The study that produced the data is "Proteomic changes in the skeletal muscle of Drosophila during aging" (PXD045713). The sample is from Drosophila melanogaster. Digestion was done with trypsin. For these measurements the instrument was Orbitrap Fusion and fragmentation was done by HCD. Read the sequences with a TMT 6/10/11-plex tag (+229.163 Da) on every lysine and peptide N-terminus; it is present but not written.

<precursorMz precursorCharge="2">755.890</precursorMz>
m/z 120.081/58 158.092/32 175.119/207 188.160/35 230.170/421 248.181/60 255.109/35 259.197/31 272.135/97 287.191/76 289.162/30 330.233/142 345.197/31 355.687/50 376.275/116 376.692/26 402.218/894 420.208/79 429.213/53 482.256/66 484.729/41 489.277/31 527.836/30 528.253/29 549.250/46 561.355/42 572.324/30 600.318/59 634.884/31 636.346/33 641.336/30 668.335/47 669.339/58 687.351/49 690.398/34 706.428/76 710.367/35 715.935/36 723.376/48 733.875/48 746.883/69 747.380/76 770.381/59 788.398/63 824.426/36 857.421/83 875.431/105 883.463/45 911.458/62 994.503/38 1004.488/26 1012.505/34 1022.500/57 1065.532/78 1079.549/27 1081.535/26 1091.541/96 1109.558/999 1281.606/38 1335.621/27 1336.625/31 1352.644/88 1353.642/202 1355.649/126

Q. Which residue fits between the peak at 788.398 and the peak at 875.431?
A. The step is 87.033; serine (S) has residue mass 87.032 and matches it.

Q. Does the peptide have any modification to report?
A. Modifications to report: none.

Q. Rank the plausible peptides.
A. GDPTSTSFSINR
Estimated confidence: very strong

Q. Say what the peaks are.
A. 120.08 -> imm(F), 158.09 -> y1-NH3+, 175.12 -> y1+, 230.17 -> tag ion, 259.20 -> a1+, 272.14 -> y2-NH3+, 287.19 -> b1+, 289.16 -> y2+, 402.22 -> b2+, 489.28 -> y4+, 572.32 -> a4+, 600.32 -> b4+, 636.35 -> y5+, 669.34 -> b5-H2O+, 687.35 -> b5+, 723.38 -> y6+, 746.88 -> parent-H2O++, 747.38 -> parent-NH3++, 770.38 -> b6-H2O+, 788.40 -> b6+, 824.43 -> y7+, 857.42 -> b7-H2O+, 875.43 -> b7+, 911.46 -> y8+, 994.50 -> y9-H2O+, 1004.49 -> b8-H2O+, 1012.51 -> y9+, 1022.50 -> b8+, 1109.56 -> y10+

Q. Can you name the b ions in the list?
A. b1, b2, b4, b5, b6, b7 and b8.

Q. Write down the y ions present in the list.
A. y1, y2, y4, y5, y6, y7, y8, y9 and y10.

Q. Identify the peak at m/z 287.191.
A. The ion b1+ gives the peak at m/z 287.191; it corresponds to the first residue (G), charge 1+.